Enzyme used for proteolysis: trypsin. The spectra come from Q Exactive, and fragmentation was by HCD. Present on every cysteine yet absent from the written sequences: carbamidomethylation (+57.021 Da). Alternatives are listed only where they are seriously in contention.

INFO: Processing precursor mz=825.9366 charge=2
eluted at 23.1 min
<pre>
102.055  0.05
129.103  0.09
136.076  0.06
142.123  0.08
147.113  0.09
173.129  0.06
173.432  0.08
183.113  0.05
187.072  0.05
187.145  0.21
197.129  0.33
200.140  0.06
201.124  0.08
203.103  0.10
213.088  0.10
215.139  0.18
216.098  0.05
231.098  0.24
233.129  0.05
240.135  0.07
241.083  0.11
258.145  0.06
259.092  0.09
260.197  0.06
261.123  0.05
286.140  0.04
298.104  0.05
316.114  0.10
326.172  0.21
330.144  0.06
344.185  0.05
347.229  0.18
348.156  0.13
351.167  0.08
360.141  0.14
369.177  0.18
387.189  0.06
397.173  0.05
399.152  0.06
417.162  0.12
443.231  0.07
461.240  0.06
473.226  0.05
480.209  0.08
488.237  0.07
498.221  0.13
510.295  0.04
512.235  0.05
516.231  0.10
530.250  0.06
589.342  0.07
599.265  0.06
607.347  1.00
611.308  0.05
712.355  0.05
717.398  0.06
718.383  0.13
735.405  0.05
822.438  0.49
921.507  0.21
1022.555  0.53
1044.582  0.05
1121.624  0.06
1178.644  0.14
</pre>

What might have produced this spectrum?
* ITEEGVTVSQPYSLK - 99%

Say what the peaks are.
imm. E = 102.055 | y1-H2O+ = 129.103 | imm. Y = 136.076 | y1+ = 147.113 | internal VT-CO = 173.129 | internal VT-H2O = 183.113 | internal EG = 187.072 | a2+ = 187.145 | b2-H2O+ = 197.129 | internal VT = 201.124 | internal TE-CO = 203.103 | internal TE-H2O = 213.088 | b2+ = 215.139 | internal SQ = 216.098 | internal TE = 231.098 | internal PY-CO = 233.129 | internal GVT-H2O = 240.135 | internal EE-H2O = 241.083 | internal GVT = 258.145 | internal EE = 259.092 | y2+ = 260.197 | internal PY = 261.123 | internal EGV = 286.140 | internal EEG-H2O = 298.104 | internal EEG = 316.114 | b3-H2O+ = 326.172 | internal PYS-H2O = 330.144 | b3+ = 344.185 | y3+ = 347.229 | internal PYS = 348.156 | internal TEE = 360.141 | internal EGVT = 387.189 | internal TEEG = 417.162 | internal PYSL = 461.240 | b4+ = 473.226 | y4+ = 510.295 | b5-H2O+ = 512.235 | b5+ = 530.250 | y5-H2O+ = 589.342 | y5+ = 607.347 | b6-H2O+ = 611.308 | b7-H2O+ = 712.355 | y6-H2O+ = 717.398 | y6-NH3+ = 718.383 | y6+ = 735.405 | y7+ = 822.438 | y8+ = 921.507 | y9+ = 1022.555 | y10+ = 1121.624 | y11+ = 1178.644

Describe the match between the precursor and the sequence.
Error in ppm: +4.5 (calculated m/z 825.9329).

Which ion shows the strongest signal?
m/z 607.347 corresponds to y5+, i.e. the last 5 residues (PYSLK), charge 1+.